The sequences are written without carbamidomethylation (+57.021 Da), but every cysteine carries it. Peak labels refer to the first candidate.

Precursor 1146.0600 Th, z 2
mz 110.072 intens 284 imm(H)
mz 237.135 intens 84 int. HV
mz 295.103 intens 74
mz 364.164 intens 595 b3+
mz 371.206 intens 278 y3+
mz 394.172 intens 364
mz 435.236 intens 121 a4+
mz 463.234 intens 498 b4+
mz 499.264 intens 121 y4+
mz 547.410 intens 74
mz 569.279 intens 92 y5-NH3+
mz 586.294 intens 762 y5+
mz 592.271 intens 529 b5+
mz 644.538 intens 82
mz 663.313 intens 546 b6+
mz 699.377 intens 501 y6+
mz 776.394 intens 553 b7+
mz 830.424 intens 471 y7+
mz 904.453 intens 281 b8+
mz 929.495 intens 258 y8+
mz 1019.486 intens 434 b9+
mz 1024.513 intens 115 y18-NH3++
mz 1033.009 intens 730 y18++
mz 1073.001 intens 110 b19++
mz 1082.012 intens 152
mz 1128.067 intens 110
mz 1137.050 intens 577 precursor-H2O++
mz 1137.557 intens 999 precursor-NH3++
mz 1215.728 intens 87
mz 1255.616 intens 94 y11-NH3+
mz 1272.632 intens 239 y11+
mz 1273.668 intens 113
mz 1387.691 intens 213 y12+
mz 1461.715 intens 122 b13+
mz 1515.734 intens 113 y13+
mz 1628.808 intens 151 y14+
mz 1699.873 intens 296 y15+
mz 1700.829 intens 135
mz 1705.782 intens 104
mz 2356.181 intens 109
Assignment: PEHVEALQDQSQVMLSQHSK
Certainty: confident
Calculated monoisotopic mass: 2290.1012 Da; Share of listed intensity explained: 88%; Measured neutral mass: 2290.105 Da

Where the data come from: The sample comes from Homo sapiens. Frag. method: HCD.